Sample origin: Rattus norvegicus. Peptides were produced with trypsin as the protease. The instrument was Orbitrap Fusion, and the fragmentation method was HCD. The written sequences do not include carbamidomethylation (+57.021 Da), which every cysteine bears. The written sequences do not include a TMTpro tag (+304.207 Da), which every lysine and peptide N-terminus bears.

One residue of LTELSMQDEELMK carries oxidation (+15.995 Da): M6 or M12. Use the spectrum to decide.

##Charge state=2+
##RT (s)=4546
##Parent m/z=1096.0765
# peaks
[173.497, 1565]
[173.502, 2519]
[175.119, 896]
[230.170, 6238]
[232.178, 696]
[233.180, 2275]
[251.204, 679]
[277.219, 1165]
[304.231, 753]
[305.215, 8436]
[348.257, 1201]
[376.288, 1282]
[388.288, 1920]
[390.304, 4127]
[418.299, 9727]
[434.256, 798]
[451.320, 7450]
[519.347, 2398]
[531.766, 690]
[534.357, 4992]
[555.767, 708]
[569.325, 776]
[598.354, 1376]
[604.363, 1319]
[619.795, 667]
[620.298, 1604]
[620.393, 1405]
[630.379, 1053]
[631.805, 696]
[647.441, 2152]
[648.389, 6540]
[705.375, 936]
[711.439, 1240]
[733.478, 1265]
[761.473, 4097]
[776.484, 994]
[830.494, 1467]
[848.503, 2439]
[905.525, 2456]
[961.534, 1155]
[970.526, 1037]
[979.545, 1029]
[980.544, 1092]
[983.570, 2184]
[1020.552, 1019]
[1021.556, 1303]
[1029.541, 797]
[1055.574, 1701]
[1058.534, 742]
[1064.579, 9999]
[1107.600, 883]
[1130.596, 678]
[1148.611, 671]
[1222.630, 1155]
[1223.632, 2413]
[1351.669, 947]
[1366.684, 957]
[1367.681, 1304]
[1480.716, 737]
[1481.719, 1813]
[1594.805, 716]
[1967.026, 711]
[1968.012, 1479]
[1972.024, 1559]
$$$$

M12 accounts for y2 at 598.354, y3 at 711.439 and b8 at 1222.630, which M6 cannot do. With the modification at M12, the peptide reads LTELSMQDEELM(+15.99)K.

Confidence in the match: 99%
Annotated peaks: b1 at 418.30; intact tag at 305.22; y1 at 451.32; b3 at 648.39; y2-CH4SO at 534.36; a1 at 390.30; b4 at 761.47; y5-CH4SO at 905.53; b5 at 848.50; b2 at 519.35; y3-CH4SO at 647.44; b5-H2O at 830.49; a3 at 620.39; y2 at 598.35; y9-CH4SO+i at 1367.68; y6-CH4SO+i at 1021.56; a4 at 733.48; y3 at 711.44; b8 at 1222.63; b6-H2O at 961.53; b6+i at 980.54; b3-H2O at 630.38; b6 at 979.55; y6-CH4SO at 1020.55; y4-CH4SO at 776.48; y9-CH4SO at 1366.68; b9 at 1351.67; b7 at 1107.60; b10 at 1480.72; y7-CH4SO at 1148.61